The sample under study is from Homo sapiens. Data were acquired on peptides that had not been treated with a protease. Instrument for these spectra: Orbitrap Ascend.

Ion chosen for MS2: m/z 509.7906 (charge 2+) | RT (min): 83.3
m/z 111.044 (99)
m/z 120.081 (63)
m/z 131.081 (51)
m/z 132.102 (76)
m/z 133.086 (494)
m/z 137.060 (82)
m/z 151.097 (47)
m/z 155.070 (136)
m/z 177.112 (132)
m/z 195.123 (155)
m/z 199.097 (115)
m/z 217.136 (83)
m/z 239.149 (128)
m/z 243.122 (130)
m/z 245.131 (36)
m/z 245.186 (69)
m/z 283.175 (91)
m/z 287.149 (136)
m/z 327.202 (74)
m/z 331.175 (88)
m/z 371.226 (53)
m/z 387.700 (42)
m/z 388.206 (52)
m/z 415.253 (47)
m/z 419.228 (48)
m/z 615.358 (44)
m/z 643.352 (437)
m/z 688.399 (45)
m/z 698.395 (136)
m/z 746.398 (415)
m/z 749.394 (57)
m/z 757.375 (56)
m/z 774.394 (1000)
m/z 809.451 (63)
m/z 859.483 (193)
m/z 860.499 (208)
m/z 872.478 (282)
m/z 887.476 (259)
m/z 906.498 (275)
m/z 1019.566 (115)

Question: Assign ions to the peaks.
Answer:
y1 +L 132.102
y2 +I 245.186
y7 860.499
b6 643.352
b7 +M 774.394
b7++ 387.700
b8 +I 887.476
a2 131.081
a6 615.358
a7 746.398
a8 859.483

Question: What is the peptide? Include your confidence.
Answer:
1) SASRLQMIL | almost certain

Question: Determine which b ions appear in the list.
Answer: b6, b7 and b8.

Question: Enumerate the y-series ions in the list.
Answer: y1, y2 and y7.

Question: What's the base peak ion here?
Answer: The signal at m/z 774.394 corresponds to b7, namely the first 7 residues (SASRLQM), charge 1+.

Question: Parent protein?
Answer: tRNA (32-2'-O)-methyltransferase regulator THADA (THADA, Q6YHU6), residues 984 to 992.